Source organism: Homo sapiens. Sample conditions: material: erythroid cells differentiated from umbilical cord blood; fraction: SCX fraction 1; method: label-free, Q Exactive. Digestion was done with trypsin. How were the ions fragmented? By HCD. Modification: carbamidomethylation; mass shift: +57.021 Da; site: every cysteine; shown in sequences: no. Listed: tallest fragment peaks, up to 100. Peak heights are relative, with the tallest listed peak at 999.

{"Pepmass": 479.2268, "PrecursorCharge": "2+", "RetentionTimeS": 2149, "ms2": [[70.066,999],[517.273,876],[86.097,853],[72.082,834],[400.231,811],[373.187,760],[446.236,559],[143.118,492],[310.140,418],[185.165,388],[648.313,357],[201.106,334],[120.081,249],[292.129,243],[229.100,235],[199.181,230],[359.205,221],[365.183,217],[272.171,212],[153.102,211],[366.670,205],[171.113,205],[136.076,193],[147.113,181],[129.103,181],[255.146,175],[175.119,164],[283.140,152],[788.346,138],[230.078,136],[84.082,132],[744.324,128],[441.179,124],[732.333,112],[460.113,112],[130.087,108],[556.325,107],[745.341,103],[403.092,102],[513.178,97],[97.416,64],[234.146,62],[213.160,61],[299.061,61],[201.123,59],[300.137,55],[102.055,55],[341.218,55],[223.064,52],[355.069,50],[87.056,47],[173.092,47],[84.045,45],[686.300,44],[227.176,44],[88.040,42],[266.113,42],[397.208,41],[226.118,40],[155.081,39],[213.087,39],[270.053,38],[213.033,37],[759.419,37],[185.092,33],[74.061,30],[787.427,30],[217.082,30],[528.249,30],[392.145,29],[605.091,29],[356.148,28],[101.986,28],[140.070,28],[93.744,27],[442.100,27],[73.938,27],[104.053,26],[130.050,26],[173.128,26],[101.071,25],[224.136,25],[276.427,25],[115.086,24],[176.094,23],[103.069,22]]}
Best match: [Gln->pyro-Glu]-QTPMASSPR
Confidence: 0.99
Calculated monoisotopic mass: 956.4386 Da; Protein: Heterochromatin protein 1-binding protein 3 (HP1BP3, Q5SSJ5); Position in protein: 150-158; Species: Homo sapiens; Precursor neutral mass: 956.439 Da
Annotated peaks: 70.07 (immonium P) | 74.06 (immonium T) | 84.05 (a1) | 101.07 (immonium Q) | 104.05 (immonium M) | 175.12 (y1) | 185.09 (a2) | 213.09 (b2) | 255.15 (y2-NH3) | 272.17 (y2) | 292.13 (b3-H2O) | 300.14 (int(PMA)) | 310.14 (b3) | 359.21 (y3) | 373.19 (y7++) | 441.18 (b4) | 446.24 (y4) | 517.27 (y5) | 648.31 (y6)